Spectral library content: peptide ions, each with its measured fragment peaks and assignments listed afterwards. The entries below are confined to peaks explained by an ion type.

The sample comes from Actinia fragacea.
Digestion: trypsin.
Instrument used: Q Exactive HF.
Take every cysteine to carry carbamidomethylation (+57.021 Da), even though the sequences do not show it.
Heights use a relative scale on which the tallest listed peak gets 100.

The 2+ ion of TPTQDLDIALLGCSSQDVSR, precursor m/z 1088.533
199.107	13	b2
327.165	12	int(PTQ)
442.189	20	int(PTQD)
543.236	16	b5
670.303	12	int(PTQDLD)
771.344	34	b7
778.364	12	y7
884.437	19	b8
938.388	13	y8
955.470	14	b9
995.417	100	y9
1108.496	66	y10
1221.579	56	y11
1292.615	72	y12
1405.695	40	y13
1520.721	34	y14
1633.801	22	y15
1748.845	19	y16
ID confidence: confident, 99%

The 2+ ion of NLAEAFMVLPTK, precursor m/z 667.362
102.055	12	Imm-E
104.053	10	Imm-M
120.081	27	Imm-F
129.102	18	y1-H2O
147.112	25	y1
200.139	100	a2
228.133	55	b2
345.213	58	y3
458.296	18	y4
835.465	18	y7
906.505	17	y8
1106.587	37	y10
ID confidence: confident, 99%

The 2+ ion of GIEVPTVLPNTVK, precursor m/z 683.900
102.055	11	Imm-E
129.102	10	y1-H2O
130.086	5	y1-NH3
143.117	36	a2
147.112	8	y1
171.112	68	b2
298.175	7	int(VPT)
300.154	70	b3
371.228	6	a4
399.221	5	b4
411.256	5	int(PTVL)
484.791	16	y9++
558.322	46	y5
671.404	13	y6
770.473	6	y7
871.518	7	y8
950.557	6	y9-H2O
968.573	100	y9
ID confidence: confident, 99%